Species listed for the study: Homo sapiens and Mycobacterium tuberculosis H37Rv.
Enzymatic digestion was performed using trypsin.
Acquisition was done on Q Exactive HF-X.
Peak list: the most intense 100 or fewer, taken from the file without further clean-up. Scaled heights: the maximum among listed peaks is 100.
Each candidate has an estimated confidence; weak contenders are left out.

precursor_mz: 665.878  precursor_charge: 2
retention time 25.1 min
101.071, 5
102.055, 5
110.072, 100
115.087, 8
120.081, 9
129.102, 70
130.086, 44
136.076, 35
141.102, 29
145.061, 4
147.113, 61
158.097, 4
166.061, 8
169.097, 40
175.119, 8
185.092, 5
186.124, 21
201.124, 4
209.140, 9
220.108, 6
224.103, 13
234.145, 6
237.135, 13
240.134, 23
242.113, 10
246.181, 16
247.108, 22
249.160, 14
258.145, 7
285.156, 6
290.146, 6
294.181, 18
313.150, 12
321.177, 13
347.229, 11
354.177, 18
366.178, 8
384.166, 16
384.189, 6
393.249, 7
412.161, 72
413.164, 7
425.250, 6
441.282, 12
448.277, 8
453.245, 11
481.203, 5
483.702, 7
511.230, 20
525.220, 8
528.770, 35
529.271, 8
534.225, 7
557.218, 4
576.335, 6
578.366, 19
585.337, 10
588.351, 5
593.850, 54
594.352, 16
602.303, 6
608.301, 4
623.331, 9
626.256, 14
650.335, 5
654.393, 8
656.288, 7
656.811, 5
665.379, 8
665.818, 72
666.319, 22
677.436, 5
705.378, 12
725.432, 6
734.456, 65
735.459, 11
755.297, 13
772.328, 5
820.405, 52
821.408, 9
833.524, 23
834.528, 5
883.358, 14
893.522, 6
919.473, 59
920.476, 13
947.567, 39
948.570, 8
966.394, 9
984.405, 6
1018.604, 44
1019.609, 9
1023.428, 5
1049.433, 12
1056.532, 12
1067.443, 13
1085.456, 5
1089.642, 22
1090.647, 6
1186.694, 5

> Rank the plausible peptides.
GSPAANVGVK[+57.0215]VFK - very likely, 90%

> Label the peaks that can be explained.
120.081 [imm. F], 129.102 [y1-H2O], 130.086 [y1-NH3], 145.061 [b2], 147.113 [y1], 224.103 [b3-H2O], 240.134 [int(PAA)], 242.113 [b3], 285.156 [a4], 294.181 [y2], 313.150 [b4], 354.177 [int(PAAN)], 366.178 [b5-H2O], 384.189 [b5], 393.249 [y3], 441.282 [int(VGVK[+57.0215])], 453.245 [int(PAANV)], 481.203 [b6-NH3], 578.366 [y4], 585.337 [y11-NH3++], 593.850 [y11++], 594.352 [y11++ isotope], 677.436 [y5], 734.456 [y6], 735.459 [y6 isotope], 833.524 [y7], 834.528 [y7 isotope], 947.567 [y8], 948.570 [y8 isotope], 1018.604 [y9], 1019.609 [y9 isotope], 1089.642 [y10], 1090.647 [y10 isotope], 1186.694 [y11]

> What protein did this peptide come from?
Transthyretin (TTR, O46375, Bos taurus), residues 42 to 54.

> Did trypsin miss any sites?
None.

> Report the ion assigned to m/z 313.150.
The identity of the m/z 313.150 peak is b4: the first 4 residues (GSPA), charge 1+.